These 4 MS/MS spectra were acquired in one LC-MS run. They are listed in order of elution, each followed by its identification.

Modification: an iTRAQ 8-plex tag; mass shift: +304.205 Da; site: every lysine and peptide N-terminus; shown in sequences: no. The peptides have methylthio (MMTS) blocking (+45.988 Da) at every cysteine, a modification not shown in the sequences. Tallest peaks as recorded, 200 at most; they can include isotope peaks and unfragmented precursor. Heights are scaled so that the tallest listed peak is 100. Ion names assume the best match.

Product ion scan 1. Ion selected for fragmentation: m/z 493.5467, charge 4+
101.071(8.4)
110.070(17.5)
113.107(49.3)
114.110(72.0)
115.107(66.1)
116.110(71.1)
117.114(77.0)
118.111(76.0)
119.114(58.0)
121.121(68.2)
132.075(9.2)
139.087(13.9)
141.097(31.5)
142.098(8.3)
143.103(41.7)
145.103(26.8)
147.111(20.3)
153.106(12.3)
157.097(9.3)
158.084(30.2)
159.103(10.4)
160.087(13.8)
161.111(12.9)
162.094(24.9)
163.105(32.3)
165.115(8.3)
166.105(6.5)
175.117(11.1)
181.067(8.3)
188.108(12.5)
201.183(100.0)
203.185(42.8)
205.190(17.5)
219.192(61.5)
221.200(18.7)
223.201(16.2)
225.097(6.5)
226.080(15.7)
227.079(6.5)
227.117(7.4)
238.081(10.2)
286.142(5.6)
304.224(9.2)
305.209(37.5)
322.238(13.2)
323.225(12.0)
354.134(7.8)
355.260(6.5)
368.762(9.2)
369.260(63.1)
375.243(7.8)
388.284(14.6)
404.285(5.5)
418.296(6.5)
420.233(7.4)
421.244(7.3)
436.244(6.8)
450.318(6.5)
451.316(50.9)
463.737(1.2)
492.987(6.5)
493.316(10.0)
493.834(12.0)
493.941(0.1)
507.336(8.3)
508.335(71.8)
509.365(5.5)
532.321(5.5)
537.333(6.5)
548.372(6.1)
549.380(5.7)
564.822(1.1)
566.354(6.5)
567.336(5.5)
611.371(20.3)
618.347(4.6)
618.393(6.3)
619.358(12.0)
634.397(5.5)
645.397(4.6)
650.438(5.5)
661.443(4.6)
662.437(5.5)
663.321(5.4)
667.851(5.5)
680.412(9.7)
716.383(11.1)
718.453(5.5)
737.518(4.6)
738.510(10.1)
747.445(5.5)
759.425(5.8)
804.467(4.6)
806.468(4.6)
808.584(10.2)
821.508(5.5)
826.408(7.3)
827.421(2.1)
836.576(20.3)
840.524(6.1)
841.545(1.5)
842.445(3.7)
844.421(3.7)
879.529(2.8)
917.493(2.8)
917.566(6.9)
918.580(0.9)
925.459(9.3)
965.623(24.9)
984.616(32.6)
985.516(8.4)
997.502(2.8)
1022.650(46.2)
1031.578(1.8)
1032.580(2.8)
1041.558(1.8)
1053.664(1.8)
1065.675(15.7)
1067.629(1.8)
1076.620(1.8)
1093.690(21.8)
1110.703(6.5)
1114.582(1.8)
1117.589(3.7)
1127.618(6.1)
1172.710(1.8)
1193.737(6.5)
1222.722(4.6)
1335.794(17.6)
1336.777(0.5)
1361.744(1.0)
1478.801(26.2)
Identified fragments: 451.316 y1, 508.335 y2, 737.518 b1, 369.260 b1^2+, 836.576 b2, 965.623 b3, 1022.650 b4, 1093.690 b5, 611.371 b6^2+, 1335.794 b7, 1117.589 y8-H2O, 808.584 a2, 101.071 imm. Q, 113.107 tag reporter, 114.110 tag reporter, 115.107 tag reporter, 116.110 tag reporter, 117.114 tag reporter, 118.111 tag reporter, 119.114 tag reporter, 121.121 tag reporter
Proposed peptides:
- KVEGAQNQGK (99%)
Elemental formula: C64[13C]21H147N24[15N]3O25
Explained intensity: 43%
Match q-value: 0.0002

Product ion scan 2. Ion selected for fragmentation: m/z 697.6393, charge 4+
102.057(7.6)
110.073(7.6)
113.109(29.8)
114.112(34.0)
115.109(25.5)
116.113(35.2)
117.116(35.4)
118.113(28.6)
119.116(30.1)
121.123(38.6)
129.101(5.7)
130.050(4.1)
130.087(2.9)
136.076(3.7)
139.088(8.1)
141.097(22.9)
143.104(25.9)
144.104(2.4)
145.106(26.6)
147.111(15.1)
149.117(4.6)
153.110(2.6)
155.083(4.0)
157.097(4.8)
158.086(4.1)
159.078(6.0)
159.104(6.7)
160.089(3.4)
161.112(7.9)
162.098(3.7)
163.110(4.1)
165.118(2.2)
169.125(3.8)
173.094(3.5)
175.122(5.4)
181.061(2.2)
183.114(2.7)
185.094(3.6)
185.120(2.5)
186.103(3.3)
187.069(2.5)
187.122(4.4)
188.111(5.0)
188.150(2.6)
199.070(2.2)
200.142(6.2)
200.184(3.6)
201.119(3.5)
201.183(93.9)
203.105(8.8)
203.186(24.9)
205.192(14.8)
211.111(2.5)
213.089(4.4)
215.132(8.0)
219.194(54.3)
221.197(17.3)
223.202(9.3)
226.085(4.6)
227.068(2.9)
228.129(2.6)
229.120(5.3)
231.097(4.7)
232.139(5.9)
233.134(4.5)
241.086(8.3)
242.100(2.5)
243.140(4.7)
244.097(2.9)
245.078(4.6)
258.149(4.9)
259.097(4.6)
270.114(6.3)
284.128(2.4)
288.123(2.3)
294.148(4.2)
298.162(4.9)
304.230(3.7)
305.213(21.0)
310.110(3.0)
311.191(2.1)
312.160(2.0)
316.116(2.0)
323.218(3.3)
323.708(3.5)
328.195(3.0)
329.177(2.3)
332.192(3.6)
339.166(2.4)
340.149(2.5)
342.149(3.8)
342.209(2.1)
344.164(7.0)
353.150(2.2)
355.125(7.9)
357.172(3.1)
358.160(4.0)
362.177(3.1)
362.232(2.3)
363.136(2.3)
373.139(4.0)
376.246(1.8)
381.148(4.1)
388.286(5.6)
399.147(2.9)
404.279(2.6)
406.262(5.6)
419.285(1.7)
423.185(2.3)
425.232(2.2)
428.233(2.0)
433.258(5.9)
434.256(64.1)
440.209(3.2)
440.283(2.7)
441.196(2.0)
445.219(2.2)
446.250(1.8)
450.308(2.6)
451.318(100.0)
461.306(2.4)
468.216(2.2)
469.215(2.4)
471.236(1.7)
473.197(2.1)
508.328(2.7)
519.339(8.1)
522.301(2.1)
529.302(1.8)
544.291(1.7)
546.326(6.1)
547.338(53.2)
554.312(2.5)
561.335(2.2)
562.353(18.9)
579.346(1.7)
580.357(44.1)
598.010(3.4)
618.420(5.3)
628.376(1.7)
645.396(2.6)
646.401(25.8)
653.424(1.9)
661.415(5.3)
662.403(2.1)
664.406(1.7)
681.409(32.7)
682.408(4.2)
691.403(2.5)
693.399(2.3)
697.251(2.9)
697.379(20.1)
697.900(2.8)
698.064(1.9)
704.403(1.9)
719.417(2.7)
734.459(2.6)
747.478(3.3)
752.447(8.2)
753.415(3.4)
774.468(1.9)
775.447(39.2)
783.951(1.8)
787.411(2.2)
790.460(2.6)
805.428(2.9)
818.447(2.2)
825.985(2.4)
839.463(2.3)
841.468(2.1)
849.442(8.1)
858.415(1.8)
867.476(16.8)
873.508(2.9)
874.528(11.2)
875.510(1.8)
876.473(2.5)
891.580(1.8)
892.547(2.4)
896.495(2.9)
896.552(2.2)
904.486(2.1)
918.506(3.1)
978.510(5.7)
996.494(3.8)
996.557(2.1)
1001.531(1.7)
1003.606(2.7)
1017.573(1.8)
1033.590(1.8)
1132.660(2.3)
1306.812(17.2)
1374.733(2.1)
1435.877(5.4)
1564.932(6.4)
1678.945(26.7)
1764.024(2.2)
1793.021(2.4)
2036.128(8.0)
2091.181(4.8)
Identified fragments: 451.318 y1, 580.357 y2, 681.409 y3, 752.447 y4, 867.476 y5, 434.256 b1, 547.338 b2, 646.401 b3, 775.447 b4, 874.528 b5, 1306.812 b6, 1435.877 b7, 1564.932 b8, 1678.945 b9, 2036.128 b12, 562.353 y2-H2O, 425.232 y5-H2O^2+, 978.510 y6-H2O, 645.396 b6-NH3^2+, 406.262 a1, 519.339 a2, 618.420 a3, 213.089 int TE-H2O, 227.068 int ED-H2O, 229.120 int VE, 231.097 int TE, 245.078 int ED, 316.116 int EDA, 340.149 int IED-H2O, 355.125 int EEN-H2O, 358.160 int IED, 373.139 int EEN, 661.415 int EVK, 790.460 int EVKE, 305.213 cleaved tag, 113.109 tag reporter, 114.112 tag reporter, 115.109 tag reporter, 116.113 tag reporter, 117.116 tag reporter, 118.113 tag reporter, 119.116 tag reporter, 682.408 y3 isotope
Proposed peptides:
- EIVEVKEENIEDATEK (99%)
Elemental formula: C100[13C]21H203N28[15N]3O42
Explained intensity: 49%
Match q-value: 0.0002

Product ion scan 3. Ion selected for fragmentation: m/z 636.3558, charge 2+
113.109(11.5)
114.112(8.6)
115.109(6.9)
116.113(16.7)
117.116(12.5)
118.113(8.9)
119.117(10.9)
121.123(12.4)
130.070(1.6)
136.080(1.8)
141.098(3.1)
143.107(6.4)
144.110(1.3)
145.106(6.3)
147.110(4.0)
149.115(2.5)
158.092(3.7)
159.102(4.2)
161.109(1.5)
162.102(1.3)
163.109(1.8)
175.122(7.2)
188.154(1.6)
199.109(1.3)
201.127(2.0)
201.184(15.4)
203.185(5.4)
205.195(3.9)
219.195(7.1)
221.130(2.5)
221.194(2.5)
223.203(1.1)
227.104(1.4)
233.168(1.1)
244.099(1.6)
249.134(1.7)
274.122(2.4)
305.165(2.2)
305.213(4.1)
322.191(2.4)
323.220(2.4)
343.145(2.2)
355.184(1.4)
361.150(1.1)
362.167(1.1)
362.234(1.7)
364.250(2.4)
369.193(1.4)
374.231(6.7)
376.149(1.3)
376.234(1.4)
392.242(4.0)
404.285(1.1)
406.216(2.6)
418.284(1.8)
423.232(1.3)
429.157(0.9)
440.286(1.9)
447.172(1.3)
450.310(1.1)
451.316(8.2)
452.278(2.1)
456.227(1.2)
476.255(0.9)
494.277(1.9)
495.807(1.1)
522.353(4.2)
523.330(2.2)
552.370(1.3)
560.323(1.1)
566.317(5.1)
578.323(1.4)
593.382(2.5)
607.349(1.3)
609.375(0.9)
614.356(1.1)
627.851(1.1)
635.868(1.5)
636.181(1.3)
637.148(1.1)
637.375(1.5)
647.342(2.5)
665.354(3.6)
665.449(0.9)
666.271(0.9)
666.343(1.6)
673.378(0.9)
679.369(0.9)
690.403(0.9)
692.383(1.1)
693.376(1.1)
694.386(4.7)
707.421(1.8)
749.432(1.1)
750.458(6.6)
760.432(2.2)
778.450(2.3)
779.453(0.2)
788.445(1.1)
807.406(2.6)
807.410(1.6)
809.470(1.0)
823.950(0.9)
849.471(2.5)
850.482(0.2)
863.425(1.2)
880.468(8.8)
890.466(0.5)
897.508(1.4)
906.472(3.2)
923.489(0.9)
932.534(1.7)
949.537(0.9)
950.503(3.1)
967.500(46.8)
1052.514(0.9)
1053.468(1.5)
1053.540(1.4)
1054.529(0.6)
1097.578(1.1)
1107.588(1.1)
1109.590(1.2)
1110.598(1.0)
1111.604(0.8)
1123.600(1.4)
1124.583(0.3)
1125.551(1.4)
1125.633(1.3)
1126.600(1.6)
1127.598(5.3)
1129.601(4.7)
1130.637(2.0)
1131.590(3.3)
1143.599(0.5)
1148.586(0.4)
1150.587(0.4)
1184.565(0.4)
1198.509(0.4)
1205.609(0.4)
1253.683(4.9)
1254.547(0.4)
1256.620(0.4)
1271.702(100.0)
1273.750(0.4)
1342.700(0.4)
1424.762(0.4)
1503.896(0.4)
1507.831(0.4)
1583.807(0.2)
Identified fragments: 175.122 y1, 322.191 y2, 423.232 y3, 494.277 y4, 607.349 y5, 694.386 y6, 880.468 y7, 392.242 b1, 578.323 b2, 665.354 b3, 778.450 b4, 849.471 b5, 1097.578 b7, 158.092 y1-NH3, 305.165 y2-NH3, 406.216 y3-NH3, 476.255 y4-H2O, 863.425 y7-NH3, 560.323 b2-H2O, 647.342 b3-H2O, 760.432 b4-H2O, 364.250 a1, 627.851 prec-NH3^2+, 1271.702 prec, 305.213 cleaved tag, 113.109 tag reporter, 114.112 tag reporter, 115.109 tag reporter, 116.113 tag reporter, 117.116 tag reporter, 118.113 tag reporter, 119.117 tag reporter, 779.453 b4 isotope
Proposed peptides:
- SWSLATFR (90%)
Elemental formula: C52[13C]7H90N15[15N]O15
Explained intensity: 46%
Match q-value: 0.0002

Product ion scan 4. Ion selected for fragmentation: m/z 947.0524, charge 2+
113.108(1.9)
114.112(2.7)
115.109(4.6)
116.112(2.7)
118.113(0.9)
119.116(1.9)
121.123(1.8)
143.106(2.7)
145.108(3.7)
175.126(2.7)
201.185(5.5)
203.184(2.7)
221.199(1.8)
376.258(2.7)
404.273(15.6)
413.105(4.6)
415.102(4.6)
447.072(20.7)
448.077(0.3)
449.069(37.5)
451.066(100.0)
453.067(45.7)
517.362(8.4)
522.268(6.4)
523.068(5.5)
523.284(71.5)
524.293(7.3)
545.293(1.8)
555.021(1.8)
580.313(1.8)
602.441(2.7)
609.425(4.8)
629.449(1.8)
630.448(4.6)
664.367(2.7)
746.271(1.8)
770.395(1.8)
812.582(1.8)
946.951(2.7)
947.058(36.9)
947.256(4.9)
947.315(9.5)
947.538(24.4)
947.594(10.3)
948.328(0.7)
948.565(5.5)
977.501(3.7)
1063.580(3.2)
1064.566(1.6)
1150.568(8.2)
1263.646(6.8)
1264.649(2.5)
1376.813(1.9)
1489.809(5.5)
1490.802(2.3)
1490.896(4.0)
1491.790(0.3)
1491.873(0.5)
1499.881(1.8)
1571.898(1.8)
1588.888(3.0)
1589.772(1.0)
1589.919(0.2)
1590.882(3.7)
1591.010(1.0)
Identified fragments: 580.313 y4, 1150.568 y10, 1263.646 y11, 1489.809 y13, 404.273 b1, 517.362 b2, 630.448 b3, 602.441 a3, 113.108 tag reporter, 114.112 tag reporter, 115.109 tag reporter, 116.112 tag reporter, 118.113 tag reporter, 119.116 tag reporter, 121.123 tag reporter, 1264.649 y11 isotope, 1490.802 y13 isotope
Proposed peptides:
- VLLLSSPGLEELYR (90%)
Elemental formula: C80[13C]7H145N20[15N]O25
Explained intensity: 14%
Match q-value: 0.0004

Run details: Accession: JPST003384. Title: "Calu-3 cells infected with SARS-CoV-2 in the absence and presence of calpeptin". The sample analysed here came from Homo sapiens. The study examines how the proteome of the human lung adenocarcinoma cell line Calu-3 changes on SARS-CoV-2 infection. Infection was done with and without calpeptin, a cysteine protease inhibitor that acts on the viral protease Mpro and on host cathepsin L and calpain. Each sample was fractionated, apparently by cation exchange, and the fractions were analysed by LC-MS/MS. Recorded for this sample: strain: Calu-3; material: cells. Digestion protease: trypsin. Instrument used: TripleTOF 5600.